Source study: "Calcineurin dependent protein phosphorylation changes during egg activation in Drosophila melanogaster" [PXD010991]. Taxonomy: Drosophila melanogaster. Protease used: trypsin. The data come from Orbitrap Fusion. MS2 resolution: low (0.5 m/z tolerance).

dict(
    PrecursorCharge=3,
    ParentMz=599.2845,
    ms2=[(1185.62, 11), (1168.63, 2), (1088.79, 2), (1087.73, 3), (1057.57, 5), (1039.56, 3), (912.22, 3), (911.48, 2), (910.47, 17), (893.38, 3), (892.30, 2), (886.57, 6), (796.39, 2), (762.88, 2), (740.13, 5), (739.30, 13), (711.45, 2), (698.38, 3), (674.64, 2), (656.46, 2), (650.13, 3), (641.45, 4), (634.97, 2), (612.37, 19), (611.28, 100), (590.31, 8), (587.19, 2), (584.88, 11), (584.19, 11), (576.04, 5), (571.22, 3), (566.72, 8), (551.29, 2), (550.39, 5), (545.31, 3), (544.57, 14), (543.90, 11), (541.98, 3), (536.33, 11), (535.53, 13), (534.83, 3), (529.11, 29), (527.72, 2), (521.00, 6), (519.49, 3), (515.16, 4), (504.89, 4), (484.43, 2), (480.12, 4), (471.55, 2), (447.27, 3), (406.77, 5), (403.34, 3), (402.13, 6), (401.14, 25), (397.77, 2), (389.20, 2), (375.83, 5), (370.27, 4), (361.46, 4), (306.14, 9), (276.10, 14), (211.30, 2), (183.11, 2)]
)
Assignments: 401.14 (y3), 611.28 (y5), 306.14 (y5 2+), 886.57 (y7), 796.39 (b5), 910.47 (b6), 1185.62 (b8), 641.45 (b4-H3PO4), 406.77 (b6-H3PO4 2+), 544.57 (b8-H3PO4 2+), 584.19 (b8-H2O 2+), 529.11 (b7 2+ or y9 2+), 739.30 (b4 or y6), 402.13 (y3 isotope), 612.37 (y5 isotope), 911.48 (b6 isotope)
Proposed sequence: (+229.16)-NNS(+79.97)NGNFQPLPER, probability 0.99
Chemical formula: C70[13C]4H116N22[15N]O27P; Explained intensity: 58%; Bond coverage: 4 of 12; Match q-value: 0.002; Observed mass: 1794.832 Da; Order taken from the database: N1-G5, F7-Q8, P9-L10, P11-R13